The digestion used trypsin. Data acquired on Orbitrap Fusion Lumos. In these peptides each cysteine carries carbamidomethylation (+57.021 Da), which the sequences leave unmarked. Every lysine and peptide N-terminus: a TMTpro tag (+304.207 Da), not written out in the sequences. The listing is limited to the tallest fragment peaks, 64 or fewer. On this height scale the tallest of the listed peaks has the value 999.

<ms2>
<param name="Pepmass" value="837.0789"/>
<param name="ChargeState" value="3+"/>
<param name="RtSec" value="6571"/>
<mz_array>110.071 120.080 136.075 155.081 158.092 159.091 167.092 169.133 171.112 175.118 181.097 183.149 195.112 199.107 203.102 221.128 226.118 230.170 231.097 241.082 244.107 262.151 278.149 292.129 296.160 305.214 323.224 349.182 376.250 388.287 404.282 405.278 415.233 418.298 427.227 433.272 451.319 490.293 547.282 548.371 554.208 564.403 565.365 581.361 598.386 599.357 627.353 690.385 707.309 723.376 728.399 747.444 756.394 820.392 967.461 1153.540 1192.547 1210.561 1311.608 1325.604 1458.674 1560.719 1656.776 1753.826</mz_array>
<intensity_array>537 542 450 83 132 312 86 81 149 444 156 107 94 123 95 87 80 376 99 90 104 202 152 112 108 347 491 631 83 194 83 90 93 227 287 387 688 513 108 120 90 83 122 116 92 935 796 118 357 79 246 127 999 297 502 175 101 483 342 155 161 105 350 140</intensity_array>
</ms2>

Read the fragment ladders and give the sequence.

From precursor m/z 837.0789 and charge 3+, the neutral mass comes to 2508.215 Da.

In the y series, reading runs from the C-terminus and begins at water plus a proton (19.018):
y1 175.118: +156.100 = R
y2 262.151: +87.033 = S
y3 349.182: +87.031 = S
y? 707.309: +358.127 = a gap, not read here
y? 820.392: +113.083 = L/I
y? 967.461: +147.069 = F
y? 1153.540: +186.079 = W
y? 1210.561: +57.021 = G
y? 1311.608: +101.047 = T
y? 1458.674: +147.066 = F
y? 1656.776: +198.102 = maybe P + T; order not shown
y? 1753.826: +97.050 = P
Difference between MH+ and the last y ion: 755.40 = a gap, not read here

Starting from a proton (1.007), the b series reads from the N-terminus:
b1 433.272: +432.265 = Q with the terminal +304.21
b2 490.293: +57.021 = G
b3 627.353: +137.060 = H
b4 756.394: +129.041 = E

Combined: QGHEP<gap 198.102>FTGWFL<gap 358.127>SSR. These steps give only the mass of each gap. Leu and Ile weigh the same, so both are written L.

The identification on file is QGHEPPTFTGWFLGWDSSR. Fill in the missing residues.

198.102: PT, 198.100 by calculation
358.127: GWD, 358.128 by calculation
Total: 2508.215 Da calculated, 2508.215 Da from the precursor.

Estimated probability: 99%
Interpreted peaks: 110.071 Imm-H | 120.080 Imm-F | 158.092 y1-NH3 | 159.091 Imm-W | 171.112 LG internal | 175.118 y1 | 181.097 PT-H2O internal | 195.112 PP internal | 199.107 PT internal | 244.107 GW internal | 262.151 y2 | 278.149 PPT-H2O internal | 296.160 PPT internal | 305.214 intact tag | 349.182 y3 | 405.278 a1 | 427.227 b5++ | 433.272 b1 | 490.293 b2 | 599.357 a3 | 627.353 b3 | 707.309 y6 | 728.399 a4 | 756.394 b4 | 820.392 y7 | 967.461 y8 | 1153.540 y9 | 1192.547 y10-H2O | 1210.561 y10 | 1311.608 y11 | 1458.674 y12 | 1656.776 y14 | 1753.826 y15